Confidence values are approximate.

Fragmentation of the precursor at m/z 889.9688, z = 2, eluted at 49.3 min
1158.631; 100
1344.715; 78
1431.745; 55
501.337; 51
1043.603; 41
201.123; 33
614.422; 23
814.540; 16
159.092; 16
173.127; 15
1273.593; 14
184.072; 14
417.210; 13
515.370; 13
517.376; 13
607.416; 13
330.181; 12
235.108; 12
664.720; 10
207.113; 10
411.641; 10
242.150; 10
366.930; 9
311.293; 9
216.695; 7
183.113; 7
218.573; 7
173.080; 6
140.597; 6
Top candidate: LSFSWDNDSLLLQLK
Match probability: 99%
Modifications: none
Formula: C82H127N19O25
Theoretical neutral mass: 1777.9251 Da
Explained intensity: 79%
Bond coverage: 8 of 14
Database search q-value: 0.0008
Protein: Alpha,alpha-trehalose-phosphate synthase [UDP-forming] 5 (TPS5, O23617)
Protein positions: 81-95
Residues whose order the peaks leave open: L1-S2, N7-D8, S9-L10, L12-K15
Annotated peaks:
501.337  y4
614.422  y5
814.540  y7
1043.603  y9
1158.631  y10
1344.715  y11
1431.745  y12
201.123  b2
183.113  b2-H2O
330.181  b3-H2O
417.210  b4-H2O
173.127  a2
207.113  int SF-CO
235.108  int SF
242.150  int LQ
159.092  Imm-W

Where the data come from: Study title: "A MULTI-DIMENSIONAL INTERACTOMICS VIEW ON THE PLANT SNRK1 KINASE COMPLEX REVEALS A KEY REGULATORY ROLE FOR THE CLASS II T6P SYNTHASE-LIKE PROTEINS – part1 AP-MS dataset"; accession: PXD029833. The sample was prepared from Arabidopsis thaliana. The proteins had been digested by trypsin.